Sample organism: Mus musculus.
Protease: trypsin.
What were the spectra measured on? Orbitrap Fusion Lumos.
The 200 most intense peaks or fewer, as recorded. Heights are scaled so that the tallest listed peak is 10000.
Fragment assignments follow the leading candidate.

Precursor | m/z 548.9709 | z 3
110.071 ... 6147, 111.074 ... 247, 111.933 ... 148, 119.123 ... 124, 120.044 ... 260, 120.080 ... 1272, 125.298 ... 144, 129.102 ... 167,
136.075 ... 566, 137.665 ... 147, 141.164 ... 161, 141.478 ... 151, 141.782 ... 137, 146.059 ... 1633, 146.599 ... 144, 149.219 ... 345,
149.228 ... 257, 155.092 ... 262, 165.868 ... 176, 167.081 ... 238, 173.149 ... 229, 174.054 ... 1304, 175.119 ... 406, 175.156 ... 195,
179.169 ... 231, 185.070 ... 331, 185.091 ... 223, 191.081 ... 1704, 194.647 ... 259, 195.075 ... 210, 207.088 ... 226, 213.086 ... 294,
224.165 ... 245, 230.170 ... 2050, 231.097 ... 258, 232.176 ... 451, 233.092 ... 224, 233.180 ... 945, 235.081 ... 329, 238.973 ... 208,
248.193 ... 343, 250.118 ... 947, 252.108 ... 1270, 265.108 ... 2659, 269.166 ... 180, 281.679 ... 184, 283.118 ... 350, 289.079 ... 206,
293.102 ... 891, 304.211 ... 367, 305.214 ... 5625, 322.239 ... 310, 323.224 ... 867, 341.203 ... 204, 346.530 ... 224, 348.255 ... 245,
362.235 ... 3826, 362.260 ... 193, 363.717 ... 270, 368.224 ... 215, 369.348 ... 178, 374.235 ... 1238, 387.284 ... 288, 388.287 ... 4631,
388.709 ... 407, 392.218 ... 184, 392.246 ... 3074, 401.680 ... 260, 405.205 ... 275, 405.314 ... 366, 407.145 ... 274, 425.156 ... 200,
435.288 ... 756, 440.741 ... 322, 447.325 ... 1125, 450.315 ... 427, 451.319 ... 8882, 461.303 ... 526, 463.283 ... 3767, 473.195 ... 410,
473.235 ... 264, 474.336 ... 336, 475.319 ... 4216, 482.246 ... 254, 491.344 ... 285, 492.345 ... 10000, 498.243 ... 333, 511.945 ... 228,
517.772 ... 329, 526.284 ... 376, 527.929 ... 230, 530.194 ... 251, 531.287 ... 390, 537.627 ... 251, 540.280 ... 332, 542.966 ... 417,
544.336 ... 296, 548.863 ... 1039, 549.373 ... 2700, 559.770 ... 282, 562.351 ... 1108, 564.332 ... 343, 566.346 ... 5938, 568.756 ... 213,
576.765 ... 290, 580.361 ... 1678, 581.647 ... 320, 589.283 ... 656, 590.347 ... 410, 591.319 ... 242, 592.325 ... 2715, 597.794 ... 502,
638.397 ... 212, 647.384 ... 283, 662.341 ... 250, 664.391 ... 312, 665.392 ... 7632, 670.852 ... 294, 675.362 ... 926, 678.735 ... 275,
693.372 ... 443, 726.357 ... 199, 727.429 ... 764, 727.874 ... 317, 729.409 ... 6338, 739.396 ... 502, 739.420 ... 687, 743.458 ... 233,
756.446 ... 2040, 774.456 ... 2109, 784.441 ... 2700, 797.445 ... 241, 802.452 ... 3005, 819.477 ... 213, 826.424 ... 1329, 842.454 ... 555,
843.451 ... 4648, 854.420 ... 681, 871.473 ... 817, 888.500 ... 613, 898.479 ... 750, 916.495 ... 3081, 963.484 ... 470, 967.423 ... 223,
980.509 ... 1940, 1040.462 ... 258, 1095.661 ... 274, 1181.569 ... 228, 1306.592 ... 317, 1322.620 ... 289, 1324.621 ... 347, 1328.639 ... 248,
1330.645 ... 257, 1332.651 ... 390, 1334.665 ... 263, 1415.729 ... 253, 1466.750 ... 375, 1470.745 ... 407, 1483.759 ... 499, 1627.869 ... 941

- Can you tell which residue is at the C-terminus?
  Lysine (K).

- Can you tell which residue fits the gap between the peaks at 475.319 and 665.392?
  A residue mass of 190.074, that of tryptophan (W) with oxidation to kynurenine, matches the observed gap of 190.073.

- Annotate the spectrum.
  451.319 y1 +K[TMTpro]; 566.346 y2 +D; 729.409 y3 +Y; 843.451 y4 +N; 980.509 y5 +H; 362.235 b1 +[TMTpro]-G; 475.319 b2 +I; 665.392 b3 +W[Trp->Kynurenin]; 802.452 b4 +H; 916.495 b5 +N; 540.280 b6++ +Y; 597.794 b7++ +D; 826.424 y4-NH3; 963.484 y5-NH3; 482.246 y5-NH3++; 647.384 b3-H2O; 784.441 b4-H2O; 898.479 b5-H2O; 589.283 b7-NH3++; 447.325 a2; 774.456 a4; 888.500 a5; 542.966 precursor-H2O+++; 252.108 int(HN); 530.194 int(HNYD); 110.071 imm(H); 136.075 imm(Y); 305.214 cleaved tag; 111.074 imm(H) iso1

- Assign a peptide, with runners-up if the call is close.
  [TMTpro]-GIW[Trp->Kynurenin]HNYDK[TMTpro]
Match confidence: 90%

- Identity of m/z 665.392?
  m/z: 665.392 | Ion: b3 | Description: the first 3 residues (GIW), charge 1+

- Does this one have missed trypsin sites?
  No missed sites.